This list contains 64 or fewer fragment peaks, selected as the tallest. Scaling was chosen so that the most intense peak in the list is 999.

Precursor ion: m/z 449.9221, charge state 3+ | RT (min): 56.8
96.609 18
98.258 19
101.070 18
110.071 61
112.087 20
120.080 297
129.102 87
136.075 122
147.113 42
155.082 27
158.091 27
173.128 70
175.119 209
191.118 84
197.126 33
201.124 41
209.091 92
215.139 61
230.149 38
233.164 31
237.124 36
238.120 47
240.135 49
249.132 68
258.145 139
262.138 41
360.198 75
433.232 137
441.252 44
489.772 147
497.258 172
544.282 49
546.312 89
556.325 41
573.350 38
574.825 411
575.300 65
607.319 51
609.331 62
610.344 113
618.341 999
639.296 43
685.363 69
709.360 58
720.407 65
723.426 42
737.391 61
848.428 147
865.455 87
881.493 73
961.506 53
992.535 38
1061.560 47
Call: QPGALSALLHANR
Assignment confidence: 99%
Chemical formula: C58H98N20O17
Calculated mass: 1346.7419 Da
Precursor mass error: +1.9 ppm
Matched intensity: 22%
From protein: CW-type Zinc Finger protein (TGME49_232370, A0A125YTJ6)
Location: 98-110
Species: Toxoplasma gondii
Precursor neutral mass: 1346.744 Da
Fragment matches:
96.609 18 ?
98.258 19 ?
101.070 18 a1
110.071 61 H immonium
112.087 20 R-NH3 immonium
120.080 297 ?
129.102 87 ?
136.075 122 ?
147.113 42 ?
155.082 27 ?
158.091 27 y1-NH3
173.128 70 ?
175.119 209 y1
191.118 84 ?
197.126 33 ?
201.124 41 ?
209.091 92 b2-NH3
215.139 61 ?
230.149 38 ?
233.164 31 ?
237.124 36 ?
238.120 47 ?
240.135 49 ?
249.132 68 y4(2+)
258.145 139 ?
262.138 41 ?
360.198 75 y3
433.232 137 ?
441.252 44 y8(2+)
489.772 147 ?
497.258 172 y4
544.282 49 ?
546.312 89 ?
556.325 41 ?
573.350 38 ?
574.825 411 ?
575.300 65 ?
607.319 51 b7-H2O
609.331 62 ?
610.344 113 y5
618.341 999 ?
639.296 43 ?
685.363 69 ?
709.360 58 ?
720.407 65 b8-H2O
723.426 42 y6
737.391 61 ?
848.428 147 ?
865.455 87 ?
881.493 73 y8
961.506 53 ?
992.535 38 ?
1061.560 47 ?

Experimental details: The sample derives from Toxoplasma gondii ME49. Sample conditions: strain: ME49; extract: in-gel tryptic digest. Protein cleavage by trypsin. Measured on Orbitrap Eclipse.